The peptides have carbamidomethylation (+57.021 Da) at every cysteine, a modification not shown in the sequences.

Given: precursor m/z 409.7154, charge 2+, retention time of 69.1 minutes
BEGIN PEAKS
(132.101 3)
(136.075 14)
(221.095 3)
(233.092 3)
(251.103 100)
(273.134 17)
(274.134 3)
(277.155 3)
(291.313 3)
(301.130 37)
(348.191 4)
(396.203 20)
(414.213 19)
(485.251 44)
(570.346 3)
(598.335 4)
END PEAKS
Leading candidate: HYIAIMA (95%)
Molecular formula: C38H59N9O9S | Matched intensity: 59% | Backbone bonds with an ion: 4 of 6 | Specificity: one end was not made by the enzyme
Matched peaks:
BEGIN PEAKS
(132.101 3) (unassigned)
(136.075 14) (imm Y)
(221.095 3) (y2)
(233.092 3) (unassigned)
(251.103 100) (unassigned)
(273.134 17) (a2)
(274.134 3) (unassigned)
(277.155 3) (int(YI))
(291.313 3) (unassigned)
(301.130 37) (b2)
(348.191 4) (int(YIA))
(396.203 20) (b3-H2O)
(414.213 19) (b3)
(485.251 44) (b4)
(570.346 3) (unassigned)
(598.335 4) (b5)
END PEAKS

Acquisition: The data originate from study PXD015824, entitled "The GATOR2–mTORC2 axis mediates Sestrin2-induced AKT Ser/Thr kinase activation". The sample was sourced from Homo sapiens. Conditions of this sample: strain: HepG2; material: cell lysate; extract: anti-Flag pull-down; time: 24 h after adenovirus. Protease for the digest: trypsin. These are HCD spectra acquired on Orbitrap Fusion.